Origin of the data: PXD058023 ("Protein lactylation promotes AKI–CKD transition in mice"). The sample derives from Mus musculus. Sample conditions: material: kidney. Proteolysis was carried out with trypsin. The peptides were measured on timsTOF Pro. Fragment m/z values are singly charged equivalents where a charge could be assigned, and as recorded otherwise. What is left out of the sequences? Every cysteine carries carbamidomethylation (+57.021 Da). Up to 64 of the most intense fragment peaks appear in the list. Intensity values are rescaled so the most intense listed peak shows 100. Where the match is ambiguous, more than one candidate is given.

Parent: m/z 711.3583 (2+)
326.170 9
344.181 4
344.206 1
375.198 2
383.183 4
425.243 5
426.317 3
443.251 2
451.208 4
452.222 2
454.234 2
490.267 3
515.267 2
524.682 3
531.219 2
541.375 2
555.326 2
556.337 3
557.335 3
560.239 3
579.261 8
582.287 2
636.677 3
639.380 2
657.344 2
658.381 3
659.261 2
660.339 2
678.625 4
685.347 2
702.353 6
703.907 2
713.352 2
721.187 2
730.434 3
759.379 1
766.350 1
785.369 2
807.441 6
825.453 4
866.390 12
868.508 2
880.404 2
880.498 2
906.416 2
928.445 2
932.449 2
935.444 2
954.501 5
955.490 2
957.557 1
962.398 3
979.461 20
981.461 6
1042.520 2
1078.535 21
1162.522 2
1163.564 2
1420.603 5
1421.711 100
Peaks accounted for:
y5	579.261
y7	866.390
y8	979.461
y9	1078.535
b2	344.181
b3	443.251
b4	556.337
b2-18	326.170
b3-18	425.243
b5-18	639.380
b6-18	825.453
b7-18	954.501
b7-17	955.490
b8-17	1042.520
parent-18^2	702.353
parent	1421.711
Candidate: EK[hydroxyisobutyryl]VLTWESGMR
Est. probability: 40%
Neutral mass: 1420.702 Da